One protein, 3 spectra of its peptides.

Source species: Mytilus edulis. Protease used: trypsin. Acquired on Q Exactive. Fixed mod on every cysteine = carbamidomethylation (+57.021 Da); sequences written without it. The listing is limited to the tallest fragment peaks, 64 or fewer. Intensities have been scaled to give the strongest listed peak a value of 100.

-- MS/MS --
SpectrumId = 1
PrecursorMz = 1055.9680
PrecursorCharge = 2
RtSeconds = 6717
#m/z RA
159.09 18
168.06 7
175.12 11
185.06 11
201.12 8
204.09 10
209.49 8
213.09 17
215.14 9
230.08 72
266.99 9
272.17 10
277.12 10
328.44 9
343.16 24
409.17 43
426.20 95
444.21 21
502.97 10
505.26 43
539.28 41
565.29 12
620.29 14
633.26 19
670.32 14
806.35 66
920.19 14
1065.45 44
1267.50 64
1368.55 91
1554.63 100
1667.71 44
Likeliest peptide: DNLTLWTSDMQGEDTEQK
Estimated probability: 0.99
Close rivals: none close
Peak annotations:
m/z 159.09: immonium W
m/z 215.14: internal LT
m/z 230.08: b(2)
m/z 343.16: b(3)
m/z 426.20: b(4)-H2O
m/z 444.21: b(4)
m/z 505.26: y(4)
m/z 539.28: b(5)-H2O
m/z 620.29: y(5)
m/z 806.35: y(7)
m/z 1065.45: y(9)
m/z 1267.50: y(11)
m/z 1368.55: y(12)
m/z 1554.63: y(13)
m/z 1667.71: y(14)

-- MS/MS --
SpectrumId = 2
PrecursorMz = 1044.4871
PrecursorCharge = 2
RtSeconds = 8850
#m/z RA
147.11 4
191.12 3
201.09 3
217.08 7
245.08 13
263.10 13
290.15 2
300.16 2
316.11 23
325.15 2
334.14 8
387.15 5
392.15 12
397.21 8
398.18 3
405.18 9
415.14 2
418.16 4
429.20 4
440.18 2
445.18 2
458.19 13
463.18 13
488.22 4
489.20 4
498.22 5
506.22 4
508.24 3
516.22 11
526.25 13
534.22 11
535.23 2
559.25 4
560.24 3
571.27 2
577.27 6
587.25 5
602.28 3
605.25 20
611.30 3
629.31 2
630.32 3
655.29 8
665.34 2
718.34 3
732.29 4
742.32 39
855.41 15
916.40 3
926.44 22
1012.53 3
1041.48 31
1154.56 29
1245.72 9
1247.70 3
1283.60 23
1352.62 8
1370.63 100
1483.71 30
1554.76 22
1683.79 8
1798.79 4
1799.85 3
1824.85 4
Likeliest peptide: AAFDEAISELDALSEESYK
Estimated probability: 0.99
Close rivals: none close
Peak annotations:
m/z 147.11: y(1)
m/z 201.09: internal EA
m/z 217.08: internal SE
m/z 245.08: internal DE
m/z 263.10: internal FD
m/z 290.15: b(3)
m/z 300.16: internal LDA
m/z 316.11: internal DEA
m/z 334.14: internal AFD
m/z 392.15: internal FDE
m/z 397.21: y(3)
m/z 405.18: b(4)
m/z 429.20: internal DEAI
m/z 463.18: internal AFDE
m/z 506.22: a(5)
m/z 508.24: y(4)-H2O
m/z 526.25: y(4)
m/z 534.22: b(5)
m/z 587.25: b(6)-H2O
m/z 605.25: b(6)
m/z 655.29: y(5)
m/z 718.34: b(7)
m/z 742.32: y(6)
m/z 855.41: y(7)
m/z 916.40: b(9)-H2O
m/z 926.44: y(8)
m/z 1041.48: y(9)
m/z 1154.56: y(10)
m/z 1283.60: y(11)
m/z 1352.62: y(12)-H2O
m/z 1370.63: y(12)
m/z 1483.71: y(13)
m/z 1554.76: y(14)
m/z 1683.79: y(15)

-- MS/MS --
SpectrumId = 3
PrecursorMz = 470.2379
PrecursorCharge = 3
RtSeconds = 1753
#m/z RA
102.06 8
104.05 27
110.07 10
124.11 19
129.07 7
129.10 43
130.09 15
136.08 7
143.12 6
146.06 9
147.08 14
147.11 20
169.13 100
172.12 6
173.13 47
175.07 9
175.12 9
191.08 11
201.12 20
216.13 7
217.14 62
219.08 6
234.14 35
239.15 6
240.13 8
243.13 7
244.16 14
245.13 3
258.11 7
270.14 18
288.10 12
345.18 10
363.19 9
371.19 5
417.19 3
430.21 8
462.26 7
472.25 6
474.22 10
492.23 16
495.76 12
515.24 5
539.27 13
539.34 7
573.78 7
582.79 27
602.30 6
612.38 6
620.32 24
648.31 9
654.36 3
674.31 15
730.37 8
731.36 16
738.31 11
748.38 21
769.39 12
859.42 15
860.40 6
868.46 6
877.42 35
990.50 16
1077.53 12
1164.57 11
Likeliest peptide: IMSSLEQKEESK
Estimated probability: 0.99
Close rivals: none close
Peak annotations:
m/z 102.06: immonium E
m/z 104.05: immonium M
m/z 129.10: y(1)-H2O
m/z 130.09: y(1)-NH3
m/z 147.08: internal SS-CO
m/z 147.11: y(1)
m/z 173.13: internal SL-CO
m/z 175.07: internal SS
m/z 191.08: internal MS-CO
m/z 201.12: internal SL
m/z 216.13: y(2)-H2O
m/z 217.14: a(2)
m/z 219.08: internal MS
m/z 234.14: y(2)
m/z 243.13: internal LE
m/z 245.13: b(2)
m/z 258.11: internal EQ
m/z 345.18: y(3)-H2O
m/z 363.19: y(3)
m/z 417.19: internal SSLE
m/z 430.21: y(7)-H2O²⁺
m/z 474.22: y(4)-H2O
m/z 492.23: y(4)
m/z 495.76: y(8)²⁺
m/z 515.24: b(9)-NH3²⁺
m/z 539.27: y(9)²⁺
m/z 573.78: y(10)-H2O²⁺
m/z 582.79: y(10)²⁺
m/z 620.32: y(5)
m/z 648.31: y(11)²⁺
m/z 730.37: y(6)-H2O
m/z 731.36: y(6)-NH3
m/z 748.38: y(6)
m/z 859.42: y(7)-H2O
m/z 860.40: y(7)-NH3
m/z 877.42: y(7)
m/z 990.50: y(8)
m/z 1077.53: y(9)
m/z 1164.57: y(10)
Probably co-isolated: IQEVAVDDVHRK, 3+, precursor 470.26. Ions: b(3) 371.19, y(4) 539.34, y(6) 769.39, y(7) 868.46

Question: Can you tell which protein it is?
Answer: 14-3-3 protein epsilon (MEDL_53474, A0A8S3UF93).

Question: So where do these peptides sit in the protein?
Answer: IMSSLEQKEESK (62-73), AAFDEAISELDALSEESYK (197-215), DNLTLWTSDMQGEDTEQK (226-243).

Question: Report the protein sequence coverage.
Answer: The covered part amounts to 49 of 256 residues (19%).